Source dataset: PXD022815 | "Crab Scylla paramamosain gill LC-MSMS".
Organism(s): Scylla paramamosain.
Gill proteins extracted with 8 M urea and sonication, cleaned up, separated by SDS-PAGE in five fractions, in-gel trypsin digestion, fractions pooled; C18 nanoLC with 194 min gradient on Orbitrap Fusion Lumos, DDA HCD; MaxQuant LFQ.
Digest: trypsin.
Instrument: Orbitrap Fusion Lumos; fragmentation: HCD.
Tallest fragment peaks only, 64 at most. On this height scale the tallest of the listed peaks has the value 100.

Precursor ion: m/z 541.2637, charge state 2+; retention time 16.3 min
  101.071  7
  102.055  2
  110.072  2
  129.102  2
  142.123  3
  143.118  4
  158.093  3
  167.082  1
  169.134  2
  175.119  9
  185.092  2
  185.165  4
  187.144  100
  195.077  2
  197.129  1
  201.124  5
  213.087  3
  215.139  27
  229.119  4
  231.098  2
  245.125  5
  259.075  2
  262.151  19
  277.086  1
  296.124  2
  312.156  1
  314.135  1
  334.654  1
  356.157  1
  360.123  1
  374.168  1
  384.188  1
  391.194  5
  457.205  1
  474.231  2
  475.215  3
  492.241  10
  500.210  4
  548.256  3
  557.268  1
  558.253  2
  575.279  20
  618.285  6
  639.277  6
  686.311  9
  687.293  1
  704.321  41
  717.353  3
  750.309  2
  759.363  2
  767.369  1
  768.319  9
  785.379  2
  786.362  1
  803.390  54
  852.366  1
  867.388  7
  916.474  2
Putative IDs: {"TLVEM(ox)TESR": "99%"}
Explained intensity: 82%
Backbone bonds with an ion: 7 of 8
Neutral mass: 1080.513 Da
Explained peaks:
* 187.14 = a2
* 803.39 = y7-CH4SO
* 704.32 = y6-CH4SO
* 215.14 = b2
* 575.28 = y5-CH4SO
* 262.15 = y2
* 492.24 = y4
* 768.32 = y6
* 175.12 = y1
* 867.39 = y7
* 639.28 = y5
* 245.13 = y2-NH3
* 201.12 = int(VE-CO)
* 391.19 = y3
* 229.12 = int(VE)
* 158.09 = y1-NH3
* 213.09 = int(TE-H2O)
* 475.22 = y4-NH3
* 916.47 = y8-CH4SO
* 750.31 = y6-H2O
* 474.23 = y4-H2O
* 259.08 = int(EM(ox)-H2O)
* 231.10 = int(TE)
* 102.06 = imm E
* 374.17 = y3-NH3
* 197.13 = b2-H2O
* 277.09 = int(EM(ox))